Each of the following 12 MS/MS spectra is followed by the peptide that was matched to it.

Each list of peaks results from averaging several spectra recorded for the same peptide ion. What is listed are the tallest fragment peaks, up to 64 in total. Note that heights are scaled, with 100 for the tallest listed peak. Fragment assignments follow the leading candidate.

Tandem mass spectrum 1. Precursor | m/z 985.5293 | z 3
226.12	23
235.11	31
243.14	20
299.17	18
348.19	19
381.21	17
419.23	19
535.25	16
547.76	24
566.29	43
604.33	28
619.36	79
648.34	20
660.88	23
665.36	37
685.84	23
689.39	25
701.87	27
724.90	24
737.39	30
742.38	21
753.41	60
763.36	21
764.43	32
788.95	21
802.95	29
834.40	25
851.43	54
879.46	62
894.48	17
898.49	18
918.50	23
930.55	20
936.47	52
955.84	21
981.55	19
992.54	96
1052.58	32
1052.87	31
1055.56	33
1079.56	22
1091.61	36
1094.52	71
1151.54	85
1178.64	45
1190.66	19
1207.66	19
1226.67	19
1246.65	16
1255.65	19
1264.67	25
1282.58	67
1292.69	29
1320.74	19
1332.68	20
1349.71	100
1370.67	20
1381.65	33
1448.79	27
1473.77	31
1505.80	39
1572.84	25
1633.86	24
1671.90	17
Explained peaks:
y9	992.54
y8	879.46
b15++	753.41
y11	1178.64
y5	566.29
y6	665.36
y10	1091.61
y7	764.43
b16++	802.95
b11++	604.33
b14	1448.79
b13++	689.39
b14++	724.90
b12++	660.88
y13-H2O	1332.68
b9	930.55
y6-NH3	648.34
b12	1320.74
b11	1207.66
y25-H2O++	1255.65
b3	299.17
y3	381.21
Best match: LANKPGVHIYNLGAGVGN[+0.9840]SVLDVVNAFSK
Probability: 99%
Elemental formula: C133H212N36O40 | Monoisotopic mass: 2953.5662 Da | Source protein: UDP-glucose 4-epimerase (galE, P09147) | Position in protein: 250-278

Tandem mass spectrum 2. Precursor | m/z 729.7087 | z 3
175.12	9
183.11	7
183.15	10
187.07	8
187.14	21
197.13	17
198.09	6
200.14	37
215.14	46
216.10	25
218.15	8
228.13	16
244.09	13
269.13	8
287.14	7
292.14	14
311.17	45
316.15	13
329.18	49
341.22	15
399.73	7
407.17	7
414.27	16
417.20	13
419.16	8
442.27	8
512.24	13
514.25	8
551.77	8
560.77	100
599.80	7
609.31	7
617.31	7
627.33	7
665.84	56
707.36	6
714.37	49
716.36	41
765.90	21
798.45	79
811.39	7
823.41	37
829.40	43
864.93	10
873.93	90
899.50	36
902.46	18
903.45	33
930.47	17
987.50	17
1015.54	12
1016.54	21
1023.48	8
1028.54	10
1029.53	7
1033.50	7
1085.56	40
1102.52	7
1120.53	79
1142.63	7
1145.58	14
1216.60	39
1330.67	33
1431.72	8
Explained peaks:
y7	798.45
a2	215.14
y10	1085.56
y11	1216.60
y8	899.50
y9	1028.54
y1	175.12
y11-H2O++	599.80
y7++	399.73
y9 isotope	1029.53
Best match: LEFPGGKIEMGETPEQAVVR
Probability: 90%
Elemental formula: C96H155N25O31S | Monoisotopic mass: 2186.1042 Da | Source protein: 8-oxo-dGTP diphosphatase (mutT, P08337) | Position in protein: 33-52

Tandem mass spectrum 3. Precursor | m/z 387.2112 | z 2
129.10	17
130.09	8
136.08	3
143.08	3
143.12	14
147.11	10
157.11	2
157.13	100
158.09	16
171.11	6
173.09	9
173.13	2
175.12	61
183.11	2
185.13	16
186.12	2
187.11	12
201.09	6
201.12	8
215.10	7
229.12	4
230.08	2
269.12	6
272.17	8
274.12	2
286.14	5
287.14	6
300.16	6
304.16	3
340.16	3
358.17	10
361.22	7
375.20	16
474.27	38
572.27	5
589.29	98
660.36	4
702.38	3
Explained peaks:
a2	157.13
y5	589.29
y1	175.12
y4	474.27
b2	185.13
y3	375.20
y1-NH3	158.09
internal-VA-CO	143.12
internal-DV-CO	187.11
y3-NH3	358.17
internal-AE-CO	173.09
internal-ID-CO	201.12
internal-DV	215.10
b3	300.16
internal-AE	201.09
y2-NH3	287.14
internal-VA	171.11
y5-NH3	572.27
internal-DVA	286.14
internal-ID	229.12
y6	702.38
y2	304.16
y1-H2O	157.11
Best match: AIDVAER
Probability: 99%
Elemental formula: C32H56N10O12 | Monoisotopic mass: 772.4079 Da | Source protein: Lipopolysaccharide assembly protein B (lapB, P0AB58) | Position in protein: 160-166

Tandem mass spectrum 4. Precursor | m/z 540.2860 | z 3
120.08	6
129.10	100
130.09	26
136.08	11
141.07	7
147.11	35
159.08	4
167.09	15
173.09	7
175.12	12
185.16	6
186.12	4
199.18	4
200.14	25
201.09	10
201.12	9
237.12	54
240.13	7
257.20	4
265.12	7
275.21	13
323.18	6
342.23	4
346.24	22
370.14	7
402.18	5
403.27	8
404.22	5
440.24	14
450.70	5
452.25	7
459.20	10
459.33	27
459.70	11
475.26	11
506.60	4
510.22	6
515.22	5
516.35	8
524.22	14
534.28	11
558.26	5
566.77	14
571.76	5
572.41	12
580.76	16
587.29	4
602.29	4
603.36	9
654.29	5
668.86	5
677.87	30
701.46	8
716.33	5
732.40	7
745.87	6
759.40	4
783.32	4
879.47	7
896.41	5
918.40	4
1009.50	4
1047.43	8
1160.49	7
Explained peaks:
y1-H2O	129.10
a2	237.12
y1	147.11
y11++	677.87
y4	459.33
y1-NH3	130.09
internal-AK	200.14
y3	346.24
b9++	580.76
b8++	524.22
y2	275.21
y5	572.41
imm(Y)	136.08
parent-H2O+++	534.28
b7++	459.70
b3	459.20
b8	1047.43
y6	701.46
y11+++	452.25
b2	265.12
internal-H[+57.0215]K	323.18
b9-H2O++	571.76
b7-H2O++	450.70
b5	716.33
b6++	402.18
b8-H2O++	515.22
y11-H2O++	668.86
y12+++	506.60
b4	587.29
y2-H2O	257.20
b7	918.40
y12++	759.40
y6-H2O++	342.23
Best match: TYH[+57.0215]KESDELIAKK
Probability: 85%
Other candidates: TYHK[+57.0215]ESDELIAKK (5%)
Elemental formula: C71H115N19O24 | Monoisotopic mass: 1617.8362 Da | Source protein: Triosephosphate isomerase (tpiA, P0A858) | Position in protein: 100-112

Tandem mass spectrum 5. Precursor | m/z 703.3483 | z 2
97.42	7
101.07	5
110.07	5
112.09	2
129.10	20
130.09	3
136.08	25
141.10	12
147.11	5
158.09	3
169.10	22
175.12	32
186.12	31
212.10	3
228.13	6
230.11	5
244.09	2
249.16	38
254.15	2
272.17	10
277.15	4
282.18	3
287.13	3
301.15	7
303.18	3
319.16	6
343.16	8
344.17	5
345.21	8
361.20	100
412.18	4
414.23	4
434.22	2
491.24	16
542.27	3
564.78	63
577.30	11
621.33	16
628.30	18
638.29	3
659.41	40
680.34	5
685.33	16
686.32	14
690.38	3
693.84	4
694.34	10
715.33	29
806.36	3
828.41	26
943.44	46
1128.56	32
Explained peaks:
y8	943.44
a2	249.16
y1	175.12
y6	715.33
y7	828.41
imm(Y)	136.08
y5	628.30
y4	491.24
parent-H2O++	694.34
imm(H)	110.07
imm(Q)	101.07
b2	277.15
y1-NH3	158.09
y2	303.18
y3	434.22
imm(R-NH3)	112.09
Best match: YIK[+58.0055]DLSHGMQR
Probability: 99%
Elemental formula: C60H96N18O19S | Monoisotopic mass: 1404.6820 Da | Source protein: Peptide methionine sulfoxide reductase MsrB (msrB, P0A746) | Position in protein: 80-90

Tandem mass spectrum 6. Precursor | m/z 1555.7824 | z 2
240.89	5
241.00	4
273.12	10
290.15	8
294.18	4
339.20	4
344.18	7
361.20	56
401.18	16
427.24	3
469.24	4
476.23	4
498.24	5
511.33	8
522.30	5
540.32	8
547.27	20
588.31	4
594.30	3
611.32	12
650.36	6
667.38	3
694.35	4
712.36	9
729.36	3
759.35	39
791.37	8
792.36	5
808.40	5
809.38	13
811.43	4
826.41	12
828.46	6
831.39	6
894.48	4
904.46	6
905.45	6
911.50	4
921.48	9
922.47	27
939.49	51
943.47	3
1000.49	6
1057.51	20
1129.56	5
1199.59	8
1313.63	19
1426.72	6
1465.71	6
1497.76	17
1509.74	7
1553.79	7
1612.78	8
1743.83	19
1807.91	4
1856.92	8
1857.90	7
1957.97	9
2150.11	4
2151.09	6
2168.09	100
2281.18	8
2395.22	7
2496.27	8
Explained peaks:
y2	361.20
b9	939.49
b9-NH3	922.47
y4	547.27
b4	401.18
b8-NH3	809.38
b8	826.41
b6	611.32
b3	273.12
b7	712.36
b9-H2O	921.48
b8-H2O	808.40
b5	498.24
y3	476.23
b7-H2O	694.35
internal-QPI	339.20
a9	911.50
b6-NH3	594.30
Best match: SGQQPITNIPLTIMDAINAAGGLTADADWR
Probability: 90%
Elemental formula: C134H216N38O45S | Monoisotopic mass: 3109.5502 Da | Source protein: Putative polysaccharide export protein GfcE (gfcE, P0A932) | Position in protein: 182-211

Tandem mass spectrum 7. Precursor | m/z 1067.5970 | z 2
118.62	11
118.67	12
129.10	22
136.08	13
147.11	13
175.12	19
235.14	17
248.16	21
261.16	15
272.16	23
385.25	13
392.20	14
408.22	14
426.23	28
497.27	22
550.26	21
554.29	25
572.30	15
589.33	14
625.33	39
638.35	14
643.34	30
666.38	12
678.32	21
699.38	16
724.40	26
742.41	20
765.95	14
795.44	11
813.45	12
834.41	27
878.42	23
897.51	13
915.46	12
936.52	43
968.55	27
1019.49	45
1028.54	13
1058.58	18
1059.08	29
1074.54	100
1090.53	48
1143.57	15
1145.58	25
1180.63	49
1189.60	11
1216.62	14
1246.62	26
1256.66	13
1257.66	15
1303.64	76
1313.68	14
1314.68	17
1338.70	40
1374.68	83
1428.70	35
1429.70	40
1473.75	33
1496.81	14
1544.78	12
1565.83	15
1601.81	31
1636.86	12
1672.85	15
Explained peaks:
y11	1180.63
y13	1338.70
parent-NH3++	1059.08
y9	968.55
b3	272.16
y1	175.12
parent-H2O++	1058.58
y15	1565.83
b4	385.25
y8	897.51
y16	1636.86
b7-NH3	666.38
Best match: TGILLANLGTPDAPTPEAVKR
Probability: 90%
Elemental formula: C94H160N26O30 | Monoisotopic mass: 2133.1794 Da | Source protein: Ferrochelatase (hemH, P23871) | Position in protein: 6-26

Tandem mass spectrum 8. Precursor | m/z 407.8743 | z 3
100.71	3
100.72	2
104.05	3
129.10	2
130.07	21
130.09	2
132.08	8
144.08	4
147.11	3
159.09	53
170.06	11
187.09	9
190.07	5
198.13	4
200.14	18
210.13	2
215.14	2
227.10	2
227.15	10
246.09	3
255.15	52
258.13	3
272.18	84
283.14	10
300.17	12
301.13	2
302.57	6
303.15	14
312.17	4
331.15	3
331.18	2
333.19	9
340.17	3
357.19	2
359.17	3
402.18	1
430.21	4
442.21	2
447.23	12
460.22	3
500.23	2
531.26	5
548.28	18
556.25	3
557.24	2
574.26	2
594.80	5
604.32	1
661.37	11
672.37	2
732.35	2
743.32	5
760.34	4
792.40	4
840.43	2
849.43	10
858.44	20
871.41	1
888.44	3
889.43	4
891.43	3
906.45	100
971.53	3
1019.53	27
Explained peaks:
a2	272.18
imm(W)	159.09
y8-CH4SO	858.44
y4	548.28
b2	300.17
y3	447.23
y5	661.37
y2	333.19
y4-NH3	531.26
b8	889.43
y3-NH3	430.21
imm(M)	104.05
y1	147.11
y9-CH4SO	971.53
b3	357.19
y1-NH3	130.09
y1-H2O	129.10
b8-H2O	871.41
internal-TNW	402.18
Best match: WLGGM[+15.9949]LTNWK
Probability: 99%
Elemental formula: C57H84N14O14S | Monoisotopic mass: 1220.6012 Da | Source protein: Small ribosomal subunit protein uS2 (rpsB, P0A7V0) | Position in protein: 96-105

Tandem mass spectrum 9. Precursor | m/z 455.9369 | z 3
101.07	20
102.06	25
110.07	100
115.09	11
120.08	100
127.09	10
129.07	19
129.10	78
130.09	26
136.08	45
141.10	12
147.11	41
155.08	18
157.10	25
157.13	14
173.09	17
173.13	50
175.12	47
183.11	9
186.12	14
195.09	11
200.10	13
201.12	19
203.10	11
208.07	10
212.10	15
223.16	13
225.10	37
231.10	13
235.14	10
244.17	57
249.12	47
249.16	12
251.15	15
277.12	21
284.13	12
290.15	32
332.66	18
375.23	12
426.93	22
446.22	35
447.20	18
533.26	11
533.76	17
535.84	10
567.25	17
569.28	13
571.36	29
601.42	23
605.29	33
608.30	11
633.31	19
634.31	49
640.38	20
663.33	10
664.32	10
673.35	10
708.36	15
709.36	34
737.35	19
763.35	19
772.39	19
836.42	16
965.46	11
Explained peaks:
imm(H)	110.07
y1	175.12
b2	225.10
y10++	571.36
imm(E)	102.06
y5	601.42
y11+++	426.93
imm(Q)	101.07
y9++	535.84
Best match: SHAIEQVGKKLR
Probability: 90%
Elemental formula: C59H104N20O17 | Monoisotopic mass: 1364.7888 Da | Source protein: Ketol-acid reductoisomerase (NADP(+)) (ilvC, P05793) | Position in protein: 467-478

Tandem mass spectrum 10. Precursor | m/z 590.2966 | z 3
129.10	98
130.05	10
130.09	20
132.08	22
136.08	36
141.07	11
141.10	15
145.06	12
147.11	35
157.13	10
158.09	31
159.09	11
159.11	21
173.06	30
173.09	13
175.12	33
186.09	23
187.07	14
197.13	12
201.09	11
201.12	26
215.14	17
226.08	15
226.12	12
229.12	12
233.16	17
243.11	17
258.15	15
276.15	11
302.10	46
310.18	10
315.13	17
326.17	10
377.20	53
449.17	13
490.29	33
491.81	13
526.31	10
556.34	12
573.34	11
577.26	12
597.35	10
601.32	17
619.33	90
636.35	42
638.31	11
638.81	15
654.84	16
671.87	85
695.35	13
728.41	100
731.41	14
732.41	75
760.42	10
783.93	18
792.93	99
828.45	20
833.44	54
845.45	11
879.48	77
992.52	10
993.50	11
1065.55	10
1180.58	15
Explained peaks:
y1-H2O	129.10
y5	619.33
y7	879.48
y6	732.41
y3	377.20
y1	147.11
y4	490.29
y1-NH3	130.09
y5-H2O	601.32
b2	243.11
b2-NH3	226.08
y2-H2O	258.15
y2	276.15
y9	1065.55
Best match: NQAF[+0.9840]KNGEFIEITEK
Probability: 99%
Elemental formula: C79H121N19O27 | Monoisotopic mass: 1767.8679 Da | Source protein: Alkyl hydroperoxide reductase C (ahpC, P0AE08) | Position in protein: 13-27

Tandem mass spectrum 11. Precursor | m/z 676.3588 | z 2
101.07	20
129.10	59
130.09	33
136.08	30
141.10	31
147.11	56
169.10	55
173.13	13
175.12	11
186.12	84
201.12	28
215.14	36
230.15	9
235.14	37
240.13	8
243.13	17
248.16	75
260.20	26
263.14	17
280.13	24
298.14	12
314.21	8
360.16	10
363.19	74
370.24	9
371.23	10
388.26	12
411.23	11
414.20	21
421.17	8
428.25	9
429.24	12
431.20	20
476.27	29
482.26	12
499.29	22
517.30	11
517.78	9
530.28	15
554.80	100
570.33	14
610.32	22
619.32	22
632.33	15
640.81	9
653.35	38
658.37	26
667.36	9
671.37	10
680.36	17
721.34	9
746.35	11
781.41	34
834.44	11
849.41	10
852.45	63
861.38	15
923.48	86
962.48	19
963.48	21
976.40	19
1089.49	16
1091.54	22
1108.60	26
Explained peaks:
y8	923.48
y7	852.45
y1-H2O	129.10
y1	147.11
a2	215.14
y6	781.41
y1-NH3	130.09
imm(Y)	136.08
y2	260.20
y4-H2O	499.29
imm(Q)	101.07
b2	243.13
y5	680.36
b3	429.24
b4-H2O	482.26
y3	388.26
y4	517.30
b3-H2O	411.23
y7-H2O	834.44
y3-NH3	371.23
parent-H2O++	667.36
y3-H2O	370.24
internal-YEQ	421.17
Best match: LEK[+58.0055]AATYEQIK
Probability: 99%
Elemental formula: C60H98N14O21 | Monoisotopic mass: 1350.7031 Da | Source protein: Glyceraldehyde-3-phosphate dehydrogenase A (gapA, P0A9B2) | Position in protein: 247-257

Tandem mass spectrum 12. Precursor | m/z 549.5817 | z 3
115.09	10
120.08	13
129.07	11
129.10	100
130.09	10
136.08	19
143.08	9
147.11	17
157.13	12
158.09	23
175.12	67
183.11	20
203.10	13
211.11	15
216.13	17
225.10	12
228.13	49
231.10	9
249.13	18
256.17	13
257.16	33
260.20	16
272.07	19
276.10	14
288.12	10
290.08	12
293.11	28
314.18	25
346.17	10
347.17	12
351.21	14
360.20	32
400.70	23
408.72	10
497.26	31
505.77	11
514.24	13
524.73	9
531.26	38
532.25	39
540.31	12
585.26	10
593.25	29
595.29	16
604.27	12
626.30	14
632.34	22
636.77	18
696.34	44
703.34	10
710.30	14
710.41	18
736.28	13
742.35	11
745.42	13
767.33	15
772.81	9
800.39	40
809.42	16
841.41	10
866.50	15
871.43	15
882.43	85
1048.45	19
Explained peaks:
y1	175.12
b2	228.13
y3	360.20
y4	497.26
y10++	593.25
y1-NH3	158.09
imm(Y)	136.08
y9	1048.45
y11++	636.77
y4++	249.13
y13++	767.33
b2-NH3	211.11
y12++	710.30
y5	626.30
imm(F)	120.08
y9++	524.73
Best match: LNFSHG[+15.9949]DYAEHGQR
Probability: 99%
Elemental formula: C70H99N23O24 | Monoisotopic mass: 1645.7233 Da | Source protein: Pyruvate kinase I (pykF, P0AD61) | Position in protein: 33-46

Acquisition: The analysed material came from Escherichia coli. Spectra were acquired by HCD fragmentation.